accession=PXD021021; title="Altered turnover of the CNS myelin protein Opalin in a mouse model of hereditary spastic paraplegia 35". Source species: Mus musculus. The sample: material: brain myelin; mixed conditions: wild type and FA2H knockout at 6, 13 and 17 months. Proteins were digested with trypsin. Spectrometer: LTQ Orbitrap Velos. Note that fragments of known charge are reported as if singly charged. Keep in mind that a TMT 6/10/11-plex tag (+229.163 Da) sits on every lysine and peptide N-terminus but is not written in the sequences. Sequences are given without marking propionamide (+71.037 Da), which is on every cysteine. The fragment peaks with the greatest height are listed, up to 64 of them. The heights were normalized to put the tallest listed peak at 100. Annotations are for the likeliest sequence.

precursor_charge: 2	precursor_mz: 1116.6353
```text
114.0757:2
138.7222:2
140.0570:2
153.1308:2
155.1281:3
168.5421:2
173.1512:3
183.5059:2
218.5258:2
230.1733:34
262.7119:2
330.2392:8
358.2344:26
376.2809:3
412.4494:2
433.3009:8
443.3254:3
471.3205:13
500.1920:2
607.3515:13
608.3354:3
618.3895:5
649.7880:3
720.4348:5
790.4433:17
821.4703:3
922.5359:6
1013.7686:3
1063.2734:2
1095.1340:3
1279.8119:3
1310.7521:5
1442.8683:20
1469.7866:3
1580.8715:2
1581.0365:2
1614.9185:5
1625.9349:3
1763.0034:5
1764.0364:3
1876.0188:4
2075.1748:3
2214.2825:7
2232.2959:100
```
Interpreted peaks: 2232.2959 is p; 230.1733 is whole tag; 358.2344 is b1; 1442.8683 is y8; 790.4433 is b5; 471.3205 is b2; 607.3515 is y3; 330.2392 is a1; 433.3009 is y2; 922.5359 is y6; 720.4348 is y4; 1614.9185 is y10; 618.3895 is b3; 1310.7521 is b7; 443.3254 is a2; 376.2809 is y1; 1625.9349 is b10; 1279.8119 is y7
Potential peptides:
* QIFGDYKTTICGK (very strong, 99%)
Mods: only the fixed ones
Chemical formula: C93[13C]12H169N20[15N]3O27S
Theoretical neutral mass: 2231.2593 Da
Matched intensity: 79%
Backbone bonds with an ion: 10 of 12
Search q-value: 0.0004
Protein match: Myelin proteolipid protein (Plp1, P60202)
Protein positions: 99-111
Measured neutral mass: 2231.256 Da
Order not fixed by the main ion series: G4-D5